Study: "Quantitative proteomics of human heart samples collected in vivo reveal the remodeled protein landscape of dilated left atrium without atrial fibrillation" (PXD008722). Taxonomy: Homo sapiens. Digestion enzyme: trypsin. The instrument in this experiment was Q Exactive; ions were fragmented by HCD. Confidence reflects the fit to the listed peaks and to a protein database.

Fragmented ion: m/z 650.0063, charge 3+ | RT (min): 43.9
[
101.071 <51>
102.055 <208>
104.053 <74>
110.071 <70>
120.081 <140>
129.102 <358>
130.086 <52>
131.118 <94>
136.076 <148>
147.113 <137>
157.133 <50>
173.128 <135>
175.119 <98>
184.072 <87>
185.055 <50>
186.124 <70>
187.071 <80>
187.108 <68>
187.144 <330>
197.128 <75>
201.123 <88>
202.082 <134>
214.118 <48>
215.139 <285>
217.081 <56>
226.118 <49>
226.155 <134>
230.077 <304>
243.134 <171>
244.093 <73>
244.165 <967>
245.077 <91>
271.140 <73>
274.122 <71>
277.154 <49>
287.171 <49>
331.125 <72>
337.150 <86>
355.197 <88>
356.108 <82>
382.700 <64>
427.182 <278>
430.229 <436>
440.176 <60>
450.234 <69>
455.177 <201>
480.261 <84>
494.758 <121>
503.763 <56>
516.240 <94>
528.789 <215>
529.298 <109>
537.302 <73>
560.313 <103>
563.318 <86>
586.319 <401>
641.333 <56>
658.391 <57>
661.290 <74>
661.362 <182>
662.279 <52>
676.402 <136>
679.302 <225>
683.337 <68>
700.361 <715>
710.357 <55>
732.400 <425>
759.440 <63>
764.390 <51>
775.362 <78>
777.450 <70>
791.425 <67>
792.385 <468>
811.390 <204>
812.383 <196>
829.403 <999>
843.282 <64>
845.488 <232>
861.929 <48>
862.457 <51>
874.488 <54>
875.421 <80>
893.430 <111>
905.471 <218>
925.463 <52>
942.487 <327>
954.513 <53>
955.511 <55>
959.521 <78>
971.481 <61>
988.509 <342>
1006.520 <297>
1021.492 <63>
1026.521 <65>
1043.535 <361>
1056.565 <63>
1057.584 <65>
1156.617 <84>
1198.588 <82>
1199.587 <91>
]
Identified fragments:
mz,ion
147.113,y1 +K
244.165,y2 +P
187.108,y3(2+) +E
430.229,y4 +G
529.298,y5 +V
586.319,y6 +G
700.361,y7 +N
829.403,y8 +E
942.487,y9 +I
1043.535,y10 +T
1156.617,y11 +L
230.077,b2 +ND
331.125,b3 +T
516.240,b5 +GK
679.302,b6 +Y
792.385,b7 +I
905.471,b8 +L
1006.520,b9 +T
503.763,b9(2+)
710.357,b13(2+)
129.102,y1-H2O
130.086,y1-NH3
226.155,y2-H2O
355.197,y3-H2O
683.337,y7-NH3
811.390,y8-H2O
812.383,y8-NH3
925.463,y9-NH3
661.290,b6-H2O
662.279,b6-NH3
775.362,b7-NH3
988.509,b9-H2O
494.758,b9-H2O(2+)
202.082,a2
764.390,a7
186.124,int GK
187.071,int GE
187.144,int LT-CO
197.128,int LT-H2O
214.118,int GVG
215.139,int LT
217.081,int DT
243.134,int IE
244.093,int EN
271.140,int NGV
277.154,int YI
287.171,int TGK
450.234,int TGKY
102.055,imm E
136.076,imm Y
Top hit: NDTGKYILTIENGVGEPK
Probability correct: 99%
Alternative assignments: n/a
Mods: none | Calculated mass: 1946.9949 Da | Bond coverage: 15 of 17 | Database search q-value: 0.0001